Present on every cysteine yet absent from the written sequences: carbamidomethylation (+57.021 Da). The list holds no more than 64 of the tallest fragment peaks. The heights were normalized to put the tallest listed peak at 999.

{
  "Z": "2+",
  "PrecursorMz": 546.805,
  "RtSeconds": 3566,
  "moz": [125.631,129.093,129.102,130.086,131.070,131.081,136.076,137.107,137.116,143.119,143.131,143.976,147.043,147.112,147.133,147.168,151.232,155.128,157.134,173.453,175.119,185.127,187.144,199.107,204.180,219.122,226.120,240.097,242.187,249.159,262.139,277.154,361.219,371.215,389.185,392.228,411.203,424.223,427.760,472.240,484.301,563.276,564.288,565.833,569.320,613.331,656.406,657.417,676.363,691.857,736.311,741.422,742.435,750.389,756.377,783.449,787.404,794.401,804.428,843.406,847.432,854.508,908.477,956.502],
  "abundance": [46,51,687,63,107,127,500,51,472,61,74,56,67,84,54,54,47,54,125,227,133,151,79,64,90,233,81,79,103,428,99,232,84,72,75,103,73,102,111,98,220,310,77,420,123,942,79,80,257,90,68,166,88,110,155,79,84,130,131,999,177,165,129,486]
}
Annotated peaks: 185.127 is y1 +R[+10.0083] | 756.377 is y6 | 843.406 is y7 +S | 956.502 is y8 +L | 908.477 is b8
Assignment: K[+8.0142]LSAEELER[+10.0083]
Assignment confidence: 99%
Could also be: none close
Modified residues: a heavy SILAC label on K1 and a heavy SILAC label on R9
Share of listed intensity explained: 17%
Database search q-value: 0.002
From protein: Pre-mRNA-splicing factor CWC25 homolog (CWC25, Q9NXE8)
Protein's organism: Homo sapiens
Neutral mass: 1091.595 Da
Stretches of unproven order: A4-E8

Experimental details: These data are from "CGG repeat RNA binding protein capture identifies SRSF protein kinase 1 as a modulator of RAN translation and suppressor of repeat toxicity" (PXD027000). The sample was taken from Homo sapiens. The study captures proteins bound to CGG repeat RNA inside cells to find regulators of repeat-associated non-AUG (RAN) translation in FXTAS. HEK293T cells were SILAC-labelled, with light cells expressing a PP7-tagged AUG-nLuc control RNA, medium cells a CGG100 repeat RNA and heavy cells a GGGGCC70 repeat RNA. Tagged RNAs were pulled down via FLAG-tagged PP7 coat protein under basal conditions or after thapsigargin-induced stress, in two independent experiments. Recorded for this sample: strain: HEK293T; material: cells; extract: FLAG pull-down of PP7-tagged RNA. The protein sample was treated with trypsin for digestion. The peptide ions were fragmented by HCD; the mass spectrometer was Orbitrap Fusion.